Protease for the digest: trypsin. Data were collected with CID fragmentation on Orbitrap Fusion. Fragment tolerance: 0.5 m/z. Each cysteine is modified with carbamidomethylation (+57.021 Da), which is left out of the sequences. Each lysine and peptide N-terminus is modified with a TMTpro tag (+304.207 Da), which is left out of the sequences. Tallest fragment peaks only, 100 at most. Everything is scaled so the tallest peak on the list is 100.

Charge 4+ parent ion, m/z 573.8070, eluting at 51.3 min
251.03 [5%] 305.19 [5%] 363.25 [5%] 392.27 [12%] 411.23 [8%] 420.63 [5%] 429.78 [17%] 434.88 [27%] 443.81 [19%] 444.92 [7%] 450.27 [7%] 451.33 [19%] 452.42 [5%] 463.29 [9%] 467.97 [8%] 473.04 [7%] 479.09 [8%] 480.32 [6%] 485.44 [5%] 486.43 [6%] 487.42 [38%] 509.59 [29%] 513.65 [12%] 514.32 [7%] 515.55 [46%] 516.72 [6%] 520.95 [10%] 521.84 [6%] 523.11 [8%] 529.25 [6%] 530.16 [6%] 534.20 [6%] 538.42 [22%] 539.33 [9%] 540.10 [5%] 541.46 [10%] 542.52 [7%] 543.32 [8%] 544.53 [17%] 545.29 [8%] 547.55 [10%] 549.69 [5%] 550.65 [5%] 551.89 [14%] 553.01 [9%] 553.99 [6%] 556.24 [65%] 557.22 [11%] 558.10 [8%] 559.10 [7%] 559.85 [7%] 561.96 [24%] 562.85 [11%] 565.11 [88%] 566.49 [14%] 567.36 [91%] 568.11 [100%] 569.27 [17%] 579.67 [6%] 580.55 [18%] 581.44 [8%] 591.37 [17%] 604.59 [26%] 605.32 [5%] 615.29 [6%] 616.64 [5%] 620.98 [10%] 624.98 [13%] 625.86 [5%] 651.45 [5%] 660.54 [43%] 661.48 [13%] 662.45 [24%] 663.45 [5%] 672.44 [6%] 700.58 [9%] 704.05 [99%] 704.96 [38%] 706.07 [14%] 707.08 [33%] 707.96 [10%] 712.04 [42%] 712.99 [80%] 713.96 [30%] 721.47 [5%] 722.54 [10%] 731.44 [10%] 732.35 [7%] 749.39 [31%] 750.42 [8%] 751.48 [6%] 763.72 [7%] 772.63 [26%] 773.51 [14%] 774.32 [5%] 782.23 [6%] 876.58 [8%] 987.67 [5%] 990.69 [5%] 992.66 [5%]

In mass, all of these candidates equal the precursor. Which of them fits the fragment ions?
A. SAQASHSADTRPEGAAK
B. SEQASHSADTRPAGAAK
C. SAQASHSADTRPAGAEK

The answer is SAQASHSADTRPAGAEK, option C. Matched ions (b and y): 21 for A, 12 for B and 25 for C.

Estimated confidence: confident
Ion assignments: y1 451.33, y3 651.45, y6 876.58, y8++ 567.36, y9++ 624.98, y10++ 660.54, y11++ 704.05, y12++ 772.63, y12+++ 515.55, y14+++ 568.11, b1 392.27, b2 463.29, b3 591.37, b4 662.45, b5 749.39, b6++ 443.81, b7++ 487.42, b9++ 580.55, b5-H2O 731.44, y1 isotope 452.42, b4 isotope 663.45, b5 isotope 750.42